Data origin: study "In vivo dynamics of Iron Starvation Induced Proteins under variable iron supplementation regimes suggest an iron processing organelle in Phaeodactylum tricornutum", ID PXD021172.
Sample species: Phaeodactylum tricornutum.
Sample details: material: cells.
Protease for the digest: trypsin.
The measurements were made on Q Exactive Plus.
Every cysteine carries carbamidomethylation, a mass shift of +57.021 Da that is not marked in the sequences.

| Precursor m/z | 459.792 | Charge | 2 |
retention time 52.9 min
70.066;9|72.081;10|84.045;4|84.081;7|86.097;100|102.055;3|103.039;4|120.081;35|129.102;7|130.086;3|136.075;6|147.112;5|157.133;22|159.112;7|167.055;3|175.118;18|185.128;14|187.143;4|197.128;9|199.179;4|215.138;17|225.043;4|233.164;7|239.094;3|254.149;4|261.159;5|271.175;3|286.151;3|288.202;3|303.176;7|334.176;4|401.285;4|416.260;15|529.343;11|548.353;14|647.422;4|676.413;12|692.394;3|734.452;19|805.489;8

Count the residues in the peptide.
Its length is 8 residues.

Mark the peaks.
175.118 -> y1 +R | 288.202 -> y2 +I | 401.285 -> y3 +L | 548.353 -> y4 +F | 647.422 -> y5 +V | 734.452 -> y6 +S | 805.489 -> y7 +A | 185.128 -> b2 +LA | 271.175 -> y2-NH3 | 254.149 -> b3-H2O | 157.133 -> a2 | 233.164 -> FL-CO internal | 261.159 -> FL internal | 334.176 -> SVF internal | 72.081 -> V immonium | 86.097 -> L/I immonium | 120.081 -> F immonium

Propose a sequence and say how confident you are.
LASVFLIR [near certain]

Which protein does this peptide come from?
Conserved oligomeric Golgi complex subunit 3 C-terminal domain-containing protein (PTTT1_LOCUS27978, A0A8J9S911), residues 359 to 366.

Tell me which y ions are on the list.
y1, y2, y3, y4, y5, y6 and y7.

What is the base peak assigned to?
The identity of the m/z 86.097 peak is L/I immonium: the immonium ion of leucine or isoleucine.